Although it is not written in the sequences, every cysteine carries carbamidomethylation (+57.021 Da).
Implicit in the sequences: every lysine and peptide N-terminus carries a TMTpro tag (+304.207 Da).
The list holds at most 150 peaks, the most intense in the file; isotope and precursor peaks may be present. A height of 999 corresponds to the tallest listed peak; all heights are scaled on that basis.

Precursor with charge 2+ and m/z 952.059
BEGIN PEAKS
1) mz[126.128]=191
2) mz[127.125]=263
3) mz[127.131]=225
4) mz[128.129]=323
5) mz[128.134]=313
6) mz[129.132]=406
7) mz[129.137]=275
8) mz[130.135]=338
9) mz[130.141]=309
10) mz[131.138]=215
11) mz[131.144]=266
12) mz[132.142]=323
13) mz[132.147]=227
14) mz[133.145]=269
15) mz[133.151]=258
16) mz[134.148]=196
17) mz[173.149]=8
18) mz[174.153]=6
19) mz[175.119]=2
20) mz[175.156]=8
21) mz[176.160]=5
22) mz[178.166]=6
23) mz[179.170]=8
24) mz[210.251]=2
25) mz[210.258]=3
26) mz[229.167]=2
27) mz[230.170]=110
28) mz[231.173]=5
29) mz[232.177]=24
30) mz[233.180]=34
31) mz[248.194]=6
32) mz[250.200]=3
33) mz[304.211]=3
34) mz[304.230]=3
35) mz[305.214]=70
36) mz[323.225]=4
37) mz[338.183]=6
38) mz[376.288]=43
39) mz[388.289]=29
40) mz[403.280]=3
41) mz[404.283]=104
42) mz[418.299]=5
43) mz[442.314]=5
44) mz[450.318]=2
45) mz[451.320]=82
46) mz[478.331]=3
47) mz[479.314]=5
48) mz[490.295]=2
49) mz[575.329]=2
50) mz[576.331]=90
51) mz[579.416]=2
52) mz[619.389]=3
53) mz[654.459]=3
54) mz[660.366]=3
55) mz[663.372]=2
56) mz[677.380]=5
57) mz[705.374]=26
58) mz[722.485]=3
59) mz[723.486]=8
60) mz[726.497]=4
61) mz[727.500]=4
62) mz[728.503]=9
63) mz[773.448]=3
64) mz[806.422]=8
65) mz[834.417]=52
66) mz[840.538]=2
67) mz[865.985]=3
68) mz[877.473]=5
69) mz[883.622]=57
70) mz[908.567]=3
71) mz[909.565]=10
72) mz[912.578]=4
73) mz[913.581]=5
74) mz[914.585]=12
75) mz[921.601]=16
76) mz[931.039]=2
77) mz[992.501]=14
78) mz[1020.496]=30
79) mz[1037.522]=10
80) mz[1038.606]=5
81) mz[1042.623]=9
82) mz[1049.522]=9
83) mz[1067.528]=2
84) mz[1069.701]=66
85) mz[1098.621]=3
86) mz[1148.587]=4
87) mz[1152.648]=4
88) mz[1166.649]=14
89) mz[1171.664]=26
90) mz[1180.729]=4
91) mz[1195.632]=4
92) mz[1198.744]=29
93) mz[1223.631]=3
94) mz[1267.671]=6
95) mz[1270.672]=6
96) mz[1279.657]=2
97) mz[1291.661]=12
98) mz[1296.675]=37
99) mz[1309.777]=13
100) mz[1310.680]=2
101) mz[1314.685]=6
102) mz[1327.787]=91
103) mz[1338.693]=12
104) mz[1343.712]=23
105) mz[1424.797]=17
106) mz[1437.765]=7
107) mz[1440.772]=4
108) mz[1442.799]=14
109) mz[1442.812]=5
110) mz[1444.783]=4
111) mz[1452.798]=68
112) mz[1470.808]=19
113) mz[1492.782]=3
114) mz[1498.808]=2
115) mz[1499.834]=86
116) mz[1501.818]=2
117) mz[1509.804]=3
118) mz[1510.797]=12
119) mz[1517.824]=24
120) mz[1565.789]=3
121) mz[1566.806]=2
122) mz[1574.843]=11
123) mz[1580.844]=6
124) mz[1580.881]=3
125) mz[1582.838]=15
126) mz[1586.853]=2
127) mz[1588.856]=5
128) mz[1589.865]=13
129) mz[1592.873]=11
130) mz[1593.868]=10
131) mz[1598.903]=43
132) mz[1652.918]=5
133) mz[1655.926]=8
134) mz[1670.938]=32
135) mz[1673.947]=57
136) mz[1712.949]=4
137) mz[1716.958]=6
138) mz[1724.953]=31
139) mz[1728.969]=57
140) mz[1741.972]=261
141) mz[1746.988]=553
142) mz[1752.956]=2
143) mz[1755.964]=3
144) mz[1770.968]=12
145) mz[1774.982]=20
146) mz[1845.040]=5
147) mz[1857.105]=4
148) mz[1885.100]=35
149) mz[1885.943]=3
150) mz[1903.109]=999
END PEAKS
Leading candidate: VGDEEWKK (confident, 99%)
Molecular formula: C68[13C]21H142N14[15N]6O24; Calculated monoisotopic mass: 1902.1032 Da; Intensity explained: 77%; From protein: Titin (TTN, A0A9F5I8Y1); Species: Python bivittatus; Residues the ladder does not order: none
Fragment matches: 126.13 tag reporter; 127.13 tag reporter; 127.13 tag reporter; 128.13 tag reporter; 128.13 tag reporter; 129.13 tag reporter; 129.14 tag reporter; 130.14 tag reporter; 130.14 tag reporter; 131.14 tag reporter; 131.14 tag reporter; 132.14 tag reporter; 132.15 tag reporter; 133.15 tag reporter; 133.15 tag reporter; 134.15 tag reporter; 305.21 intact tag; 376.29 a1; 404.28 b1; 451.32 y1; 576.33 b3; 677.38 a4; 705.37 b4; 806.42 a5; 834.42 b5; 877.47 internal EEWK; 883.62 y2; 992.50 a6; 1020.50 b6; 1069.70 y3; 1180.73 y4-H2O; 1198.74 y4; 1309.78 y5-H2O; 1327.79 y5; 1424.80 y6-H2O; 1442.81 y6; 1452.80 b7; 1499.83 y7; 1903.11 precursor

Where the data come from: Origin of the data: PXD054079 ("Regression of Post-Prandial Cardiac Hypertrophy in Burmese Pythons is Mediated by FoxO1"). Source species: Python bivittatus. The sample: material: heart ventricle tissue; mixed: pooled feeding timepoints (TMT multiplex). The protease here was trypsin. For these measurements the instrument was Q Exactive HF-X. Processing: isotope clusters collapsed and converted to charge 1; other peaks left as measured.